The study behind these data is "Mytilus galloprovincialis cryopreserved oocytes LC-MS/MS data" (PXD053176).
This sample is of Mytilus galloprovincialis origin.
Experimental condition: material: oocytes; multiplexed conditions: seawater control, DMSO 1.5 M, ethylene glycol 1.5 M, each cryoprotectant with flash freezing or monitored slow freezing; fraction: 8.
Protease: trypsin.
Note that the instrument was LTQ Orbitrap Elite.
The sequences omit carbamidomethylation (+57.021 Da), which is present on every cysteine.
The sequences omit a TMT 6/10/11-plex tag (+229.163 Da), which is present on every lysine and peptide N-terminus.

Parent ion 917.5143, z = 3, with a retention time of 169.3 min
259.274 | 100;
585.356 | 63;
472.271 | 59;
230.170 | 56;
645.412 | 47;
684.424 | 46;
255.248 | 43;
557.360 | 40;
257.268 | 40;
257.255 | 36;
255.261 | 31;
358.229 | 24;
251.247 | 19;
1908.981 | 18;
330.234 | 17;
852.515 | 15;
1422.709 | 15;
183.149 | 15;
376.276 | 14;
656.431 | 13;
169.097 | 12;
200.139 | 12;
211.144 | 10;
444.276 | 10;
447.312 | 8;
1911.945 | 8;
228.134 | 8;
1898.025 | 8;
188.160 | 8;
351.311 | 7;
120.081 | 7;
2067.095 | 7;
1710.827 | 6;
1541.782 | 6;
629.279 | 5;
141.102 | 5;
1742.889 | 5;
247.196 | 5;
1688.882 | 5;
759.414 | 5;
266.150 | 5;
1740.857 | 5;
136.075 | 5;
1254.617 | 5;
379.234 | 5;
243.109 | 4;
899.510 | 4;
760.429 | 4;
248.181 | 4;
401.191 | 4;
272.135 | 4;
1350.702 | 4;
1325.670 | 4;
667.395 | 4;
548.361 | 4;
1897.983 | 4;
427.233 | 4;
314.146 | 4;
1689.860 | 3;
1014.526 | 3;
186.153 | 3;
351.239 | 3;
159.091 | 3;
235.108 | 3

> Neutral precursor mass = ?
Multiplying (m/z − 1.00728) by 3 gives a neutral mass of 2749.521 Da.

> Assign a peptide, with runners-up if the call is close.
QNLVPAPIFSFYLDRDPTAK 99%

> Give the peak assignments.
120.081 is imm(F), 136.075 is imm(Y), 141.102 is int(PA-CO), 169.097 is int(PA), 183.149 is int(PI-CO), 200.139 is int(NL-CO), 211.144 is int(PI), 228.134 is int(NL), 230.170 is tag ion, 235.108 is int(FS), 266.150 is int(PAP), 272.135 is int(DR), 330.234 is a1, 358.229 is b1, 376.276 is y1, 379.234 is int(PAPI), 444.276 is a2, 447.312 is y2, 472.271 is b2, 548.361 is y3, 557.360 is a3, 585.356 is b3, 645.412 is y4, 656.431 is a4, 667.395 is b4-NH3, 684.424 is b4, 760.429 is y18(3+), 852.515 is b6, 899.510 is y6-NH3, 1688.882 is y12, 2067.095 is y16